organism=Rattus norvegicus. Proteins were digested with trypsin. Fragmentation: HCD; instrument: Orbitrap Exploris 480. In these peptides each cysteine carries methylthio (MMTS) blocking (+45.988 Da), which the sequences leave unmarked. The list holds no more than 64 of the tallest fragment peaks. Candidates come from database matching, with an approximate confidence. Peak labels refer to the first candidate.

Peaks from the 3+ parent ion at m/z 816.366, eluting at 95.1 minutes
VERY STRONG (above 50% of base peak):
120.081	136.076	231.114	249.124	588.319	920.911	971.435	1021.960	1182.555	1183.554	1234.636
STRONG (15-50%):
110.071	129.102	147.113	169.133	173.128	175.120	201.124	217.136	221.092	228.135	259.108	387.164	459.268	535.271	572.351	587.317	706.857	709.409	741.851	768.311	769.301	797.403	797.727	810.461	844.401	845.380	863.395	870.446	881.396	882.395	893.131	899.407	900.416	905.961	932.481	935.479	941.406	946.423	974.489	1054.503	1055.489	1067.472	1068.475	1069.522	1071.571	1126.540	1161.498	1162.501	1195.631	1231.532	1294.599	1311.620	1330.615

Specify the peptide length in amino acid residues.
Peptide length = 20 residues.

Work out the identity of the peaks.
y1 = 175.120, y4 = 459.268, y5 = 572.351, y6 = 709.409, y7 = 810.461, y9 = 1071.571, y10 = 1234.636, y12^2 = 741.851, y14^2 = 863.395, y15^2 = 920.911, y16^2 = 971.435, y17^2 = 1021.960, b2-H2O = 259.108, b3-H2O = 387.164, a2 = 249.124, immonium H = 110.071, immonium F = 120.081, immonium Y = 136.076

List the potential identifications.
{"EFQTTDDQCVYNFTHLGVQR": "almost certain"}

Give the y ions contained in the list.
y1, y4, y5, y6, y7, y9, y10, y12, y14, y15, y16 and y17.

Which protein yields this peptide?
Alpha-1-acid glycoprotein (Orm1, P02764), residues 83 to 102.

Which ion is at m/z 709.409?
The signal at m/z 709.409 corresponds to y6, namely the last 6 residues (HLGVQR), charge 1+.